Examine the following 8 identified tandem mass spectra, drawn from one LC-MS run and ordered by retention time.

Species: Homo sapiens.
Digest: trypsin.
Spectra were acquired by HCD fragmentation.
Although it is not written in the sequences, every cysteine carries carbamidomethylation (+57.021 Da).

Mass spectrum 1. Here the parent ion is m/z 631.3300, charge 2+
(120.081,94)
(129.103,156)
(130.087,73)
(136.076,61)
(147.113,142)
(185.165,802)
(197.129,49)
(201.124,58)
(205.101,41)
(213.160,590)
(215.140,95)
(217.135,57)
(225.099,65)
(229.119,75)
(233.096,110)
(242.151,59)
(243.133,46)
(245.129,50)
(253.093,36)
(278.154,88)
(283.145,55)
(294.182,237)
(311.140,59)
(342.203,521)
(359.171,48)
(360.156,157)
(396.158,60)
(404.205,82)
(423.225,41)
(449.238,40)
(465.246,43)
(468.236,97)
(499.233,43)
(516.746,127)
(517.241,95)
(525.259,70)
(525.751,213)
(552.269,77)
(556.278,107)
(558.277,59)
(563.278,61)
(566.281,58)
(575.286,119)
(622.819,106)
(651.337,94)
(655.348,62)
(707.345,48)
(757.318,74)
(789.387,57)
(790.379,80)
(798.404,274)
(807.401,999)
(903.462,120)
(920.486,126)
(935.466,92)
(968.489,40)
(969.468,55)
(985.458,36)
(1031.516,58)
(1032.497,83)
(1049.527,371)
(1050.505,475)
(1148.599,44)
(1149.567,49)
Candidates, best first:
1. [Acetyl]-VAEIPFNSTNK | good, 90%
Theoretical neutral mass: 1260.6350 Da
Precursor error: +8.3 ppm
Bond coverage: 6 of 10
Order not shown by the fragments: V1-A2, P5-F6, S8-N10
Peaks accounted for: 807.401: y7 | 1049.527: y9 | 129.103: y1-H2O | 147.113: y1 | 920.486: y8 | 903.462: y8-NH3 | 622.819: parent-NH3²⁺ | 120.081: Imm-F | 1032.497: y9-NH3 | 404.205: y7²⁺ | 790.379: y7-NH3 | 552.269: y10-NH3²⁺ | 130.087: y1-NH3 | 563.278: y5 | 1031.516: y9-H2O | 789.387: y7-H2O | 359.171: int. PFN | 449.238: y4
Further peaks fit a co-eluting peptide: LVNHFVEEFK (2+), giving 213.160: b2 | 294.182: y2 | 423.225: y3 | 651.337: y5 | 798.404: y6 | 935.466: y7 | 968.489: b8

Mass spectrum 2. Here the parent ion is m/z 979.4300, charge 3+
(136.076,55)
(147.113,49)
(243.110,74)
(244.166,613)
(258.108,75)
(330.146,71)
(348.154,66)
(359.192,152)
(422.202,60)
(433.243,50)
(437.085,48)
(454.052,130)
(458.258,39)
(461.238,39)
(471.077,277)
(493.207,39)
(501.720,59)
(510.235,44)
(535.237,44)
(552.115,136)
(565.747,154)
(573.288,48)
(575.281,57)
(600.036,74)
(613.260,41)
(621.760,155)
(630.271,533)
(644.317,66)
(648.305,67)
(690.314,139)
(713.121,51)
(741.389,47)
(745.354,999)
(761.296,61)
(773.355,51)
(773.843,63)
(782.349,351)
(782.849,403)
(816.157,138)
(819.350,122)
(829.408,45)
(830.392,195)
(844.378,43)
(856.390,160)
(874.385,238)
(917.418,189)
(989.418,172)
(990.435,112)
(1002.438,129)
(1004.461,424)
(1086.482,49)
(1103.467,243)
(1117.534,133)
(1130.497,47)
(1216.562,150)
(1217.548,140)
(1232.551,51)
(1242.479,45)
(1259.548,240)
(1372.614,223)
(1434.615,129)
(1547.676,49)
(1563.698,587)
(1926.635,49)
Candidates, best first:
1. [Carbamyl]-MNQTDKNQQEIPSYLNDEPPEGSMK | good, 90%
Theoretical neutral mass: 2935.2964 Da
Precursor error: -9.6 ppm
Bond coverage: 10 of 24
From protein: Transmembrane protein 263 (TMEM263, Q8WUH6)
Taxon: Homo sapiens
Order not shown by the fragments: M1-I11, P12-S13, P20-E21, G22-M24
Peaks accounted for: 745.354: y7 | 1563.698: y14 | 782.849: y14²⁺ isotope | 782.349: y14²⁺ | 1103.467: y10 | 874.385: y8 | 1372.614: y24-H2O²⁺ | 830.392: y15-NH3²⁺ | 917.418: b15²⁺ | 989.418: y9 | 856.390: y8-H2O | 621.760: b10-H2O²⁺ | 1216.562: y11 | 690.314: y12²⁺ | 258.108: int. QE | 243.110: int. NQ | 648.305: y6 | 348.154: y3-NH3 | 773.843: y14-NH3²⁺ | 422.202: y4 | 575.281: int. PSYLN | 136.076: Imm-Y | 773.355: y14-H2O²⁺ | 147.113: y1 | 461.238: int. IPSY | 493.207: b8-H2O²⁺

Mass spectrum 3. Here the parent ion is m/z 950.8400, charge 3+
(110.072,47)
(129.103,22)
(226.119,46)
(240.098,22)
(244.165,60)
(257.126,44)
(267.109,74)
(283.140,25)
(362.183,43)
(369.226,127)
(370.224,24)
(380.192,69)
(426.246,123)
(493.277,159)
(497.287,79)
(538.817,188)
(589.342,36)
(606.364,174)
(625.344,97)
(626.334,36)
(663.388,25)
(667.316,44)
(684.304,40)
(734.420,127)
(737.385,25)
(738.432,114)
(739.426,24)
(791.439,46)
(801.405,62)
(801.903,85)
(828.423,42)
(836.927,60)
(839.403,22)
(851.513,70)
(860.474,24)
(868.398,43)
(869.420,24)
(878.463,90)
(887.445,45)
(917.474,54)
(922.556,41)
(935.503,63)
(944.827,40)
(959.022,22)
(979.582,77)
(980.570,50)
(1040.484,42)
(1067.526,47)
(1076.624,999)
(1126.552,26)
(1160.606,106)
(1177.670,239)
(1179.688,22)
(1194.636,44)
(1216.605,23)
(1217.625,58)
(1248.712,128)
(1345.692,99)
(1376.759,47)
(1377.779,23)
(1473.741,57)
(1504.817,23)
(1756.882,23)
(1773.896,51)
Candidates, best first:
1. HELLLGAGSGPGAGQQQATPGALLQAGPPR via the M+1 peak | good, 90%
Theoretical neutral mass: 2848.4944 Da
Bond coverage: 24 of 29
From protein: U5 small nuclear ribonucleoprotein 40 kDa protein (SNRNP40, Q96DI7)
Taxon: Homo sapiens
Order not shown by the fragments: H1-E2, P11-A13, P28-R30
Peaks accounted for: 1076.624: y11 | 1177.670: y12 | 538.817: y11²⁺ | 606.364: b5 | 493.277: b4 | 1248.712: y13 | 369.226: y3 | 734.420: b7 | 426.246: y4 | 738.432: y7 | 1160.606: b13 | 1345.692: b15 | 625.344: y6 | 878.463: b9 | 801.903: b17²⁺ isotope | 497.287: y5 | 979.582: y10 | 267.109: b2 | 851.513: y8 | 380.192: b3 | 935.503: b10 | 801.405: b17²⁺ | 836.927: b18²⁺ | 1217.625: b14 | 1473.741: b16 | 917.474: b10-H2O | 1773.896: b19 | 110.072: Imm-H | 1376.759: y14 | 226.119: int. PGA | 791.439: b8 | 887.445: b19²⁺ | 257.126: int. QQ | 362.183: b3-H2O | 828.423: b18-NH3²⁺ | 922.556: y9 | 944.827: parent-NH3³⁺ | 589.342: y12²⁺ | 737.385: b16²⁺ | 283.140: int. GPGA | 663.388: b6 | 860.474: b9-H2O | 1756.882: b19-NH3 | 1504.817: y15

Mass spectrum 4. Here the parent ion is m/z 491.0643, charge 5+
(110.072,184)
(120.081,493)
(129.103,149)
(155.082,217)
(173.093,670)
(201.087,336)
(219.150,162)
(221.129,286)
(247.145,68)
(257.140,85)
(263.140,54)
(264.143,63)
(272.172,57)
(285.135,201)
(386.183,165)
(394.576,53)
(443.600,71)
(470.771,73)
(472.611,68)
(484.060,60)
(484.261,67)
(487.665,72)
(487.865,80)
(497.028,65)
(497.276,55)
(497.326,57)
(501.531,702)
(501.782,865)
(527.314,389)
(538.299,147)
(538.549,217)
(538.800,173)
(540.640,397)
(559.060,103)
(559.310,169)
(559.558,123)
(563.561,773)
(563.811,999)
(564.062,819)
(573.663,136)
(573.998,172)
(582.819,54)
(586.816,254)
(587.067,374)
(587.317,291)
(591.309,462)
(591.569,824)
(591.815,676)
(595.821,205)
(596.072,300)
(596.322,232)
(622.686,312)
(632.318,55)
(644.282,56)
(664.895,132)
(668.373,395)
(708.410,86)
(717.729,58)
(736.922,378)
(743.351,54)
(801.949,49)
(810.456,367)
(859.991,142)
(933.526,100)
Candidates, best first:
1. AETFHFVFGSFKLERSAPKPR | firm, 99%
Theoretical neutral mass: 2450.2859 Da
Precursor error: -0.3 ppm
Bond coverage: 13 of 20
From protein: EP300-interacting inhibitor of differentiation 3 (EID3, Q8N140)
Taxon: Homo sapiens
Order not shown by the fragments: A1-E2, T3-F4, E14-A17, P18-K19, P20-R21
Peaks accounted for: 173.093: a2 | 120.081: Imm-F | 540.640: y14³⁺ | 668.373: y17³⁺ | 527.314: y9²⁺ | 736.922: y13²⁺ | 810.456: y14²⁺ | 201.087: b2 | 622.686: y16³⁺ | 110.072: Imm-H | 573.998: y15³⁺ isotope | 386.183: int. TFH | 859.991: y15²⁺ | 573.663: y15³⁺ | 664.895: y11²⁺ | 933.526: y16²⁺ | 708.410: y12²⁺ | 487.865: parent-NH3⁵⁺ isotope | 470.771: y8²⁺ | 487.665: parent-NH3⁵⁺ | 443.600: y11³⁺ | 472.611: y12³⁺ | 497.326: y4 | 272.172: y2 | 394.576: y10³⁺ | 801.949: y14-NH3²⁺

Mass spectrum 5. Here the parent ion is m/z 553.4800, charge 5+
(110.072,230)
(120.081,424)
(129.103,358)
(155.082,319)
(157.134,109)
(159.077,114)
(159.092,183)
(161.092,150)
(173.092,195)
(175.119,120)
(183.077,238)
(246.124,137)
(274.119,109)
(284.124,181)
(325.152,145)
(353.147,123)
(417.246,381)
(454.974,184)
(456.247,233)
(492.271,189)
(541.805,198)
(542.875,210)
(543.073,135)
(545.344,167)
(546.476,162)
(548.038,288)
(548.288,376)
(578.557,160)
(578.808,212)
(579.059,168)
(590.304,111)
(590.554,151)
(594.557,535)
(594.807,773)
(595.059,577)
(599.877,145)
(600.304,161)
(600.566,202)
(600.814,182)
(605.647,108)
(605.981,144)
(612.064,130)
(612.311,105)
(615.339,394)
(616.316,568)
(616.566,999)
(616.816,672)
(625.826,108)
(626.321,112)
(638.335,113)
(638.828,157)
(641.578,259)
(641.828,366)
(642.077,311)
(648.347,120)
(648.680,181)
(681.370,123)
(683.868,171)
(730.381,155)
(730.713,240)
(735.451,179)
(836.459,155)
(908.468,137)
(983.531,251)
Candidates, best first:
1. EATSWM[Oxidation]VKAETFHFVFGSFKLER | firm, 99%
Theoretical neutral mass: 2762.3527 Da
Precursor error: +4.0 ppm
Bond coverage: 12 of 22
From protein: EP300-interacting inhibitor of differentiation 3 (EID3, Q8N140)
Taxon: Homo sapiens
Order not shown by the fragments: E1-W5, A9-F12, G17-F19, L21-E22
Peaks accounted for: 120.081: Imm-F | 615.339: y10²⁺ | 417.246: y3 | 983.531: y8 | 730.713: y18³⁺ isotope | 183.077: b2-H2O | 456.247: y11³⁺ | 110.072: Imm-H | 541.805: y9²⁺ | 173.092: a2 | 492.271: y8²⁺ | 159.092: Imm-W | 284.124: b3-H2O | 648.680: y16³⁺ isotope | 683.868: y11²⁺ | 545.344: y4 | 730.381: y18³⁺ | 836.459: y7 | 605.981: y15³⁺ isotope | 681.370: y17³⁺ | 648.347: y16³⁺ | 175.119: y1 | 605.647: y15³⁺

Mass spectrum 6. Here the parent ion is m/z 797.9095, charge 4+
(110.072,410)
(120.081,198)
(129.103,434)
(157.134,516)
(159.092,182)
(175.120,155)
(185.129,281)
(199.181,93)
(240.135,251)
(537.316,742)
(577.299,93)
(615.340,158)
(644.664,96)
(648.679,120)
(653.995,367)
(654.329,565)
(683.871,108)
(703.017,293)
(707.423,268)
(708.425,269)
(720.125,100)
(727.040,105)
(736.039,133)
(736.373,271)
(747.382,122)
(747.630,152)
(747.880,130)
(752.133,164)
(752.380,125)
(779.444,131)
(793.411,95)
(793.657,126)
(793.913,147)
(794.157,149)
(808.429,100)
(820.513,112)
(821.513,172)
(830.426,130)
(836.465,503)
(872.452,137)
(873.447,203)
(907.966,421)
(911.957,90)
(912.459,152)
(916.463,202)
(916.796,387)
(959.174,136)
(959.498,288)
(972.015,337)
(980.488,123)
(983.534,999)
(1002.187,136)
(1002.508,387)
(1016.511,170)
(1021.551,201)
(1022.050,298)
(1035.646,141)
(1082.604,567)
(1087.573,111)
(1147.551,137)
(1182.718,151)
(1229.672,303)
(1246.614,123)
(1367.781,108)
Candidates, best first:
1. AIEKEATSWMVKAETFHFVFGSFKLER | firm, 99%
Theoretical neutral mass: 3187.6165 Da
Precursor error: -2.4 ppm
Bond coverage: 16 of 26
From protein: EP300-interacting inhibitor of differentiation 3 (EID3, Q8N140)
Taxon: Homo sapiens
Order not shown by the fragments: A1-I2, E3-K4, A6-S8, E14-F16, S22-E26
Peaks accounted for: 983.534: y8 | 1082.604: y9 | 654.329: b17³⁺ isotope | 157.134: a2 | 836.465: y7 | 907.966: y15²⁺ | 110.072: Imm-H | 916.796: y23³⁺ isotope | 653.995: b17³⁺ | 972.015: y16²⁺ | 1229.672: y10 | 1022.050: y17²⁺ isotope | 703.017: b18³⁺ | 185.129: b2 | 736.373: b19³⁺ isotope | 873.447: y22³⁺ | 916.463: y23³⁺ | 1021.551: y17²⁺ | 120.081: Imm-F | 159.092: Imm-W | 1016.511: b9 | 615.340: y10²⁺ | 175.120: y1 | 912.459: b16²⁺ isotope | 794.157: parent-NH3⁴⁺ 2nd isotope | 793.913: parent-NH3⁴⁺ isotope | 1147.551: b10 | 872.452: y14²⁺ | 736.039: b19³⁺ | 779.444: y6 | 830.426: b8 | 793.657: parent-NH3⁴⁺ | 1246.614: b11 | 980.488: b17²⁺ | 683.871: y11²⁺ | 793.411: parent-H2O⁴⁺ | 911.957: b16²⁺

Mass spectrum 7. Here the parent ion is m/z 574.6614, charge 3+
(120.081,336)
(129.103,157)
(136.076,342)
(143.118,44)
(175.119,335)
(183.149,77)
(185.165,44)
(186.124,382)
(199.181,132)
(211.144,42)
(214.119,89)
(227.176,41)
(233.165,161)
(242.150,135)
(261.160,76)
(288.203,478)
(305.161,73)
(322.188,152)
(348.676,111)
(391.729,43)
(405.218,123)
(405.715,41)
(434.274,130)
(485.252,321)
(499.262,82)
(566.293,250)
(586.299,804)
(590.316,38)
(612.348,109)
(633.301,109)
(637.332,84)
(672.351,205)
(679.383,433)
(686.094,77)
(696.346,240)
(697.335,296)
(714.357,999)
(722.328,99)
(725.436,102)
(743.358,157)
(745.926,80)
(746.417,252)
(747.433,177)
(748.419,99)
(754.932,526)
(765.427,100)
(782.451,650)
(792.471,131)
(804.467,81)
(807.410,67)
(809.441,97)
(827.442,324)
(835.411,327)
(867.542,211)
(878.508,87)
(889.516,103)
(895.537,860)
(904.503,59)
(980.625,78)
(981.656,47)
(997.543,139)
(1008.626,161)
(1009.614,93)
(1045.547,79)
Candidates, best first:
1. NVERILGLLQTYFR | firm, 99%
Theoretical neutral mass: 1720.9624 Da
Precursor error: -0.0 ppm
Bond coverage: 12 of 13
From protein: EP300-interacting inhibitor of differentiation 3 (EID3, Q8N140)
Taxon: Homo sapiens
Order not shown by the fragments: E3-R4
Peaks accounted for: 714.357: y5 | 895.537: b8 | 586.299: y4 | 782.451: b7 | 754.932: y12²⁺ | 186.124: a2 | 136.076: Imm-Y | 120.081: Imm-F | 175.119: y1 | 827.442: y6 | 485.252: y3 | 697.335: y5-NH3 | 746.417: y12-NH3²⁺ | 696.346: y5-H2O | 867.542: a8 | 1008.626: b9 | 322.188: y2 | 997.543: y8 | 242.150: int. LQ | 199.181: int. IL-CO | 405.218: y6-H2O²⁺ | 348.676: y5-H2O²⁺ | 612.348: b5 | 725.436: b6 | 765.427: b7-NH3 | 214.119: b2 | 878.508: b8-NH3 | 499.262: b4 | 804.467: y13²⁺ | 745.926: y12-H2O²⁺ | 980.625: a9 | 305.161: y2-NH3 | 391.729: b7²⁺ | 227.176: int. IL | 405.715: y6-NH3²⁺

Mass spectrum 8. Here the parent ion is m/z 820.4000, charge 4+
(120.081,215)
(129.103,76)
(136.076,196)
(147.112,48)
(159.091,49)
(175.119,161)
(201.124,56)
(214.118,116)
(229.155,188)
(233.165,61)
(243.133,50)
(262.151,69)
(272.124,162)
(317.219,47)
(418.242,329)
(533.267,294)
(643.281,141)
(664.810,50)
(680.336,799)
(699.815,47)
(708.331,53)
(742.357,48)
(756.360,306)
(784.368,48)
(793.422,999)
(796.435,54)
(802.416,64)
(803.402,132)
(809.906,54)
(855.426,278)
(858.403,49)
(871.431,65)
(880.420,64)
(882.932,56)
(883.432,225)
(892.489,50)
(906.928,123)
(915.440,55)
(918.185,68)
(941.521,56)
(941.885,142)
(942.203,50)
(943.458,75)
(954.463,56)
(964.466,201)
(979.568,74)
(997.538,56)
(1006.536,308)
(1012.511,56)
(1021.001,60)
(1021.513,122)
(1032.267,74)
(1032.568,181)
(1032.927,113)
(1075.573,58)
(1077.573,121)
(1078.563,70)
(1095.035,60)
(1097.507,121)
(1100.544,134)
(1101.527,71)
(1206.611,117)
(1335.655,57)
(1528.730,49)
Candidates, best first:
1. QNREDIVSSANNSLTEALEEANVLFDGVSR via the M+1 peak | good, 90%
Theoretical neutral mass: 3276.5858 Da
Bond coverage: 20 of 29
From protein: EP300-interacting inhibitor of differentiation 3 (EID3, Q8N140)
Taxon: Homo sapiens
Order not shown by the fragments: Q1-N2, R3-D5, S8-A10, T15-A17, G27-V28
Peaks accounted for: 793.422: y7 | 680.336: y6 | 418.242: y4 | 1006.536: y9 | 756.360: b6 | 533.267: y5 | 855.426: b7 | 120.081: Imm-F | 272.124: int. DGV | 175.119: y1 | 643.281: b5 | 1100.544: b10 | 906.928: b17-NH3²⁺ | 1077.573: y10 | 1206.611: y11 | 214.118: int. NV | 262.151: y2 | 1335.655: y12 | 201.124: int. SL | 1012.511: y28³⁺ | 915.440: b17²⁺ | 708.331: b13²⁺ | 243.133: int. LE | 892.489: y8 | 664.810: b12²⁺ | 1528.730: b14 | 699.815: b13-NH3²⁺